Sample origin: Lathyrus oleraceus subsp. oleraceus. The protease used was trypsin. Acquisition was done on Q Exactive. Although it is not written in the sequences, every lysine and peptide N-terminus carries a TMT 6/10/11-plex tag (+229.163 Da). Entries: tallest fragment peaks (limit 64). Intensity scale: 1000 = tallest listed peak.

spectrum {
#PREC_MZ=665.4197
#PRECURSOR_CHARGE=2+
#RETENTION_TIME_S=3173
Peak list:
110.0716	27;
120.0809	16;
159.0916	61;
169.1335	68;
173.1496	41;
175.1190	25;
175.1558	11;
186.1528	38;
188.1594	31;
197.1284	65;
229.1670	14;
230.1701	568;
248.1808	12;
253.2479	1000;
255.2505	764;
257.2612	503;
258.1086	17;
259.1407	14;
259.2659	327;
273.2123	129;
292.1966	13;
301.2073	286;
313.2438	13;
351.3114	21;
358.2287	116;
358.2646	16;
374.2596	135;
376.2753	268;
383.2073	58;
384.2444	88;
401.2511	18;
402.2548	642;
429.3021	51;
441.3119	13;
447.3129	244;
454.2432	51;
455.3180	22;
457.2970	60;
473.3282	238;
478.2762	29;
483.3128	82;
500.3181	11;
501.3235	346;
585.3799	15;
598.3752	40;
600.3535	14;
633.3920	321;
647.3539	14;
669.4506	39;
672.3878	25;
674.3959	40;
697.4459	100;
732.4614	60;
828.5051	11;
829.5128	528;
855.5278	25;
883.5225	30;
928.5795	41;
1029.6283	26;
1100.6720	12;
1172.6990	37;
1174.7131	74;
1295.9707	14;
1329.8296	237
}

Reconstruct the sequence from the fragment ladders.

Precursor m/z 665.4197 at 2+ works out to 1328.825 Da neutral mass.

y series read C-terminus first; origin at water plus a proton (19.018):
y1 376.2753: +357.2575 = K(+229.16)
y2 447.3129: +71.0376 = A
y3 633.3920: +186.0791 = W
y4 732.4614: +99.0694 = V
y5 829.5128: +97.0514 = P
y6 928.5795: +99.0667 = V
y7 1029.6283: +101.0488 = T
MH+ exceeds the last y ion by 300.20, corresponding to A with the terminal +229.16

Stepping through the b ions from the N-terminus, beginning from a proton (1.007):
b1 301.2073: +300.2000 = A with the terminal +229.16
b2 402.2548: +101.0475 = T
b3 501.3235: +99.0687 = V
b4 598.3752: +97.0517 = P
b5 697.4459: +99.0707 = V
b6 883.5225: +186.0766 = W
Mass difference, last b ion to MH+ minus H2O: 428.30 = possibly A + K(+229.16) (order not shown)

The sequence assigned to this spectrum is ATVPVWAK, and its computed mass is 1328.822 Da.

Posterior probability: 99%
Annotation: 402.2548 is b2 | 230.1701 is whole tag | 829.5128 is y5 | 501.3235 is b3 | 633.3920 is y3 | 301.2073 is b1 | 376.2753 is y1 | 447.3129 is y2 | 473.3282 is a3 | 1329.8296 is precursor | 374.2596 is a2 | 273.2123 is a1 | 697.4459 is b5 | 384.2444 is b2-H2O | 483.3128 is b3-H2O | 169.1335 is int(VP-CO) | 197.1284 is int(VP) | 159.0916 is W immonium | 732.4614 is y4 | 383.2073 is int(PVW) | 429.3021 is y2-H2O | 454.2432 is int(PVWA) | 928.5795 is y6 | 598.3752 is b4 | 669.4506 is a5 | 883.5225 is b6 | 1029.6283 is y7 | 855.5278 is a6 | 358.2646 is y1-H2O